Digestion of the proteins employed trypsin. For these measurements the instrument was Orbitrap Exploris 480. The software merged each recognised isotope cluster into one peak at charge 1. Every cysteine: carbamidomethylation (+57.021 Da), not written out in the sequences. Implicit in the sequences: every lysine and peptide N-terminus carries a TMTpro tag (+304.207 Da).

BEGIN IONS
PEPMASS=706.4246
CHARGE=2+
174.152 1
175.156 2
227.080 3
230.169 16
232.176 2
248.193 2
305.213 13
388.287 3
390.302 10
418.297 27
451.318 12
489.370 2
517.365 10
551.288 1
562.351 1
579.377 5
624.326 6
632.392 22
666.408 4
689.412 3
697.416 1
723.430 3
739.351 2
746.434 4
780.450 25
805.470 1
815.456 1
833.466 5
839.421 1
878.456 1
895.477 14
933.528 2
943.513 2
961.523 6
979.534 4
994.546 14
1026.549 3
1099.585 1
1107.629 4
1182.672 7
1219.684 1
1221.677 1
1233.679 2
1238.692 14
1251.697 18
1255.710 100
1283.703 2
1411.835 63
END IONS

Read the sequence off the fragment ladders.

The neutral mass calculated from the precursor m/z 706.4246 and charge 2+ is 1410.835 Da.

y series from the C-terminal end, starting value H2O + H+ (19.018):
y1 451.318: +432.300 = K(+304.21)
y2 579.377: +128.059 = Q
y3 666.408: +87.031 = S
y4 723.430: +57.022 = G
y5 780.450: +57.020 = G
y6 895.477: +115.027 = D
y7 994.546: +99.069 = V
The gap from the last y ion to the whole peptide (MH+) is 417.30, which corresponds to L/I with the terminal +304.21

b series | from N-terminus | start H+ (1.007):
b1 418.297: +417.290 = L/I with the terminal +304.21
b2 517.365: +99.068 = V
b3 632.392: +115.027 = D
b4 689.412: +57.020 = G
b5 746.434: +57.022 = G
b6 833.466: +87.032 = S
b7 961.523: +128.057 = Q
End of the b ladder to MH+ - H2O: 432.31 = K(+304.21)

We match the spectrum to LVDGGSQK, calculated mass 1410.833 Da. The steps do not tell L from I, so the letters chosen there are not shown by the ladders.

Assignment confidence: confident
Explained peaks: 451.318: y1, 579.377: y2, 666.408: y3, 723.430: y4, 780.450: y5, 895.477: y6, 994.546: y7, 418.297: b1, 517.365: b2, 632.392: b3, 689.412: b4, 746.434: b5, 833.466: b6, 961.523: b7, 562.351: y2-NH3, 878.456: y6-NH3, 815.456: b6-H2O, 943.513: b7-H2O, 390.302: a1, 489.370: a2, 805.470: a6, 933.528: a7, 697.416: precursor-H2O(2+), 1411.835: precursor, 305.213: whole tag